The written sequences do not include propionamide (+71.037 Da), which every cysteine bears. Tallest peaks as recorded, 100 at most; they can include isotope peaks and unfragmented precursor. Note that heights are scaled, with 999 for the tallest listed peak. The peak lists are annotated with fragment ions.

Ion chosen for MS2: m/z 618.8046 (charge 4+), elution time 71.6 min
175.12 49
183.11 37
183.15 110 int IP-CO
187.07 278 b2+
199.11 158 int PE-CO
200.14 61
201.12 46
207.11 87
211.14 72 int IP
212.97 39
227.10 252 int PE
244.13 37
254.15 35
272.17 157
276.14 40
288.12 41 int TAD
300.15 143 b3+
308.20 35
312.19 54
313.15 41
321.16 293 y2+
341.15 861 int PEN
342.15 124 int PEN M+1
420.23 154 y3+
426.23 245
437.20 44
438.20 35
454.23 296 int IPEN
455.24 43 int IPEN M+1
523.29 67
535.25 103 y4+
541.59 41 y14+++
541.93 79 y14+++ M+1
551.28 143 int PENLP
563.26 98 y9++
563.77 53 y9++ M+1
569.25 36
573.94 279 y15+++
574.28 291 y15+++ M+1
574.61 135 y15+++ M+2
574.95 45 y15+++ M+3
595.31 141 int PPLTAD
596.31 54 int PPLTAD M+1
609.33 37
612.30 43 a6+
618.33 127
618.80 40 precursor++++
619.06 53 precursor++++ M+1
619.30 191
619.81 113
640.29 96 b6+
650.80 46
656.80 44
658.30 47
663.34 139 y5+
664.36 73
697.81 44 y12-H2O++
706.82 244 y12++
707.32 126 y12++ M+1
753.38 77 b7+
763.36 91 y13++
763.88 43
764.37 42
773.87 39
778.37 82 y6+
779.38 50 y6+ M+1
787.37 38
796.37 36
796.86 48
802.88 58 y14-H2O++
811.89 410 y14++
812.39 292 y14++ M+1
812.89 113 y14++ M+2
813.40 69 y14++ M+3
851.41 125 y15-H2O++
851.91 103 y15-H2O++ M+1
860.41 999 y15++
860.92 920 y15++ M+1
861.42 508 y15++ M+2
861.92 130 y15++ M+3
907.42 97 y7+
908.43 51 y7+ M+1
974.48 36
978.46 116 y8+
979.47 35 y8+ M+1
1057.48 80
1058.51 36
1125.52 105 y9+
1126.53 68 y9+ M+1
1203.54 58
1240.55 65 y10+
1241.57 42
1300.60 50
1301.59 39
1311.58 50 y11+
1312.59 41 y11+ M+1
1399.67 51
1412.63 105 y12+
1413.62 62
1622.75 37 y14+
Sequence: DAIPENLPPLTADFAEDKDVCK (prob. 99%)
Chemical formula: C108H170N26O38S; Calculated mass: 2471.1890 Da; Mass error: +0.1 ppm; Bonds covered: 17 of 21; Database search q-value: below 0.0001; Protein match: Albumin (ALB, P02769); Species: Bos taurus; Order not fixed by the main ion series: D1-A2, P4-N6, C21-K22

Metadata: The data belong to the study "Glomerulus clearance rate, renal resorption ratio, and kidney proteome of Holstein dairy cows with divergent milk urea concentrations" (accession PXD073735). Origin (species): Bos taurus. Experimental condition: strain: German Holstein; material: kidney cortex and medulla; medium: total mixed ration, 15% crude protein. The digestion used trypsin. For these measurements the instrument was Q Exactive HF.